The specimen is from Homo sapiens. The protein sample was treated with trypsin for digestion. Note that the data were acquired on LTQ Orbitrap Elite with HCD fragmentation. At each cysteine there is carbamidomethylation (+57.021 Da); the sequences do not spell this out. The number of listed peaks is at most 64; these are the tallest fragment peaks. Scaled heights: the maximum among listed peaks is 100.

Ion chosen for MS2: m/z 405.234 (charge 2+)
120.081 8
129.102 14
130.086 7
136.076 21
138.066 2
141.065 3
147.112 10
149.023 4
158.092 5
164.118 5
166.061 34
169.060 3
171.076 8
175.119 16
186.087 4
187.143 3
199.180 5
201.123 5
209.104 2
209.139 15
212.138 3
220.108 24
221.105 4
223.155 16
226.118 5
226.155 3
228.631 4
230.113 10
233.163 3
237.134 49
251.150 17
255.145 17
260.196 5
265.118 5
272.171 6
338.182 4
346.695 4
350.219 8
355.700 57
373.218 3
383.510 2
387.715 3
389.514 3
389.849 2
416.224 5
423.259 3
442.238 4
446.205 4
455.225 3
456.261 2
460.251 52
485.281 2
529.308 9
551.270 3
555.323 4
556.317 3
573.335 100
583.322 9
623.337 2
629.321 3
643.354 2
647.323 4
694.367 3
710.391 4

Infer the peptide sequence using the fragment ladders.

The 2+ precursor at m/z 405.234 corresponds to a neutral mass of 808.453 Da.

The y series goes from the C-terminus, and its starting value is water plus a proton (19.018):
y1 175.119: +156.101 = R
y2 272.171: +97.052 = P
y3 373.218: +101.047 = T
y4 460.251: +87.033 = S
y5 573.335: +113.084 = L/I
y6 710.391: +137.056 = H
Delta (MH+ - last y): 99.07 = V

b ladder (N-terminus first), start = proton (1.007):
b2 237.134: +236.127 = a gap that could be H + V
b3 350.219: +113.085 = L/I

The peptide in the match is VHLSTPR, at 808.456 Da by calculation. The ladders do not distinguish L from I.

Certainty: 0.99
Labelled peaks:
  175.119 y1
  272.171 y2
  373.218 y3
  460.251 y4
  573.335 y5
  710.391 y6
  355.700 y6^2
  237.134 b2
  350.219 b3
  158.092 y1-17
  255.145 y2-17
  442.238 y4-18
  555.323 y5-18
  346.695 y6-18^2
  209.139 a2
  201.123 internal-LS
  223.155 internal-HL-28
  251.150 internal-HL
  338.182 internal-HLS